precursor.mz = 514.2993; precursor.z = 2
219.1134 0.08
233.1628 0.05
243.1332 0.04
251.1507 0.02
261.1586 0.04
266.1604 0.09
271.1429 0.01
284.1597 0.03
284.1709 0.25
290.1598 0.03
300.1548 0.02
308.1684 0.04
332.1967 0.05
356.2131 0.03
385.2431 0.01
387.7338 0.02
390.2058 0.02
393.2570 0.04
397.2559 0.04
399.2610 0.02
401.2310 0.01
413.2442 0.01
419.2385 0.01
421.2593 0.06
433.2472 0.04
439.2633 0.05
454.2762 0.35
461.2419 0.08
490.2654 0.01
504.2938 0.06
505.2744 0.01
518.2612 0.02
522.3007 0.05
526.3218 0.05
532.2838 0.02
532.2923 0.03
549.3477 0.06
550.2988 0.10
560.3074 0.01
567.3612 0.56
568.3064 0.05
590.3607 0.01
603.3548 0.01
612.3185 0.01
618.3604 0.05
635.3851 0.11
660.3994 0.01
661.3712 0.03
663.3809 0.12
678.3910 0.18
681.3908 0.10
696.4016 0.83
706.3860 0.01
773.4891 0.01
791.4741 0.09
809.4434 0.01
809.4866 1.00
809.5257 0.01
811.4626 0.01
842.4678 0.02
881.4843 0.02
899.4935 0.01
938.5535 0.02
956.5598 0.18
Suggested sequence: AFLELGLHK (0.99)
Calculated mass: 1026.5862 Da | Precursor mass error: -2.1 ppm | Explained intensity: 74% | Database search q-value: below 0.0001 | Organism: Caulobacter vibrioides | Order not shown by the fragments: none
Peaks accounted for:
219.1134 b2
233.1628 internal-FL-CO
243.1332 internal-LE
251.1507 internal-LH
261.1586 internal-FL
266.1604 y2-H2O
284.1709 y2
300.1548 internal-ELG
332.1967 b3
397.2559 y3
433.2472 a4
454.2762 y4
461.2419 b4
567.3612 y5
678.3910 y6-H2O
696.4016 y6
791.4741 y7-H2O
809.4866 y7
881.4843 b8
938.5535 y8-H2O
956.5598 y8

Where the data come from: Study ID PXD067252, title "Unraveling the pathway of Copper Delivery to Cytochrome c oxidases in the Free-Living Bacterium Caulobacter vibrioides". The origin of the sample is Caulobacter vibrioides NA1000. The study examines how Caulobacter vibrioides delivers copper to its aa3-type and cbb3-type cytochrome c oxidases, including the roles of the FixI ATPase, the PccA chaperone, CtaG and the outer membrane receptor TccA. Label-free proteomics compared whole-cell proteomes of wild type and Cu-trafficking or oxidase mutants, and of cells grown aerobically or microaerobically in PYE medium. Digest: trypsin. Measurements were performed with timsTOF Pro as the instrument.